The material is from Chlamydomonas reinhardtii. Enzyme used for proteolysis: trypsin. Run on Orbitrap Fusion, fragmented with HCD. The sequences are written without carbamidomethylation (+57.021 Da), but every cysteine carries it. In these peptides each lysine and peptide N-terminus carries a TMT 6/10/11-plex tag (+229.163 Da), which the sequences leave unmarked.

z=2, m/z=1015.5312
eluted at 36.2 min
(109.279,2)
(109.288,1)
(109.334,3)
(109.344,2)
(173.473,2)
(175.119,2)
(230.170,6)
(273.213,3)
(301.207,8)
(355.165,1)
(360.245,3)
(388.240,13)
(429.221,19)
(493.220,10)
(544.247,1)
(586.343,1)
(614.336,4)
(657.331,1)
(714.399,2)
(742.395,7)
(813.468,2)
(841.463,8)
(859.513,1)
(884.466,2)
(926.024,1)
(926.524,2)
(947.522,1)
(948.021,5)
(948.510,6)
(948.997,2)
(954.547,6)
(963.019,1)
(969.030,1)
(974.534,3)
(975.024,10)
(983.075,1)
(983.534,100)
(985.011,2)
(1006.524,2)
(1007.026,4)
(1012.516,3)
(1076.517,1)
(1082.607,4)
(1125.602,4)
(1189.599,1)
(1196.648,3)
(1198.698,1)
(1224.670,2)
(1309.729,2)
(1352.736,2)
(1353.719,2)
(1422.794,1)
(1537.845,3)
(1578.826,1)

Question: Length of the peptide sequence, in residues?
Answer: Residues: 16.

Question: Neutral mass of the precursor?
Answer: Using (m/z − 1.00728) × 2, the mass is 2029.048 Da.

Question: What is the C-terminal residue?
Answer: Arginine [R].

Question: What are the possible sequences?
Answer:
#1 ASPEQVLQNLLDGNM(+15.99)R [0.99]

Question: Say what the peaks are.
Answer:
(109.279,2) ?
(109.288,1) ?
(109.334,3) ?
(109.344,2) ?
(173.473,2) ?
(175.119,2) y1
(230.170,6) whole tag
(273.213,3) a1
(301.207,8) b1
(355.165,1) ?
(360.245,3) a2
(388.240,13) b2
(429.221,19) y4-CH4SO
(493.220,10) y4
(544.247,1) y5-CH4SO
(586.343,1) a4
(614.336,4) b4
(657.331,1) y6-CH4SO
(714.399,2) a5
(742.395,7) b5
(813.468,2) a6
(841.463,8) b6
(859.513,1) ?
(884.466,2) y8-CH4SO
(926.024,1) ?
(926.524,2) ?
(947.522,1) ?
(948.021,5) ?
(948.510,6) ?
(948.997,2) ?
(954.547,6) b7
(963.019,1) ?
(969.030,1) ?
(974.534,3) ?
(975.024,10) ?
(983.075,1) ?
(983.534,100) p-CH4SO++
(985.011,2) ?
(1006.524,2) p-H2O++
(1007.026,4) p-NH3++
(1012.516,3) y9-CH4SO
(1076.517,1) y9
(1082.607,4) b8
(1125.602,4) y10-CH4SO
(1189.599,1) y10
(1196.648,3) b9
(1198.698,1) ?
(1224.670,2) y11-CH4SO
(1309.729,2) b10
(1352.736,2) y12-CH4SO
(1353.719,2) ?
(1422.794,1) ?
(1537.845,3) b12
(1578.826,1) y14-CH4SO

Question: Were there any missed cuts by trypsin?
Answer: Zero.

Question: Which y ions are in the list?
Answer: y1, y4, y9 and y10.

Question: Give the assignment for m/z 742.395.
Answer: m/z 742.395 = b5; the first 5 residues (ASPEQ), charge 1+.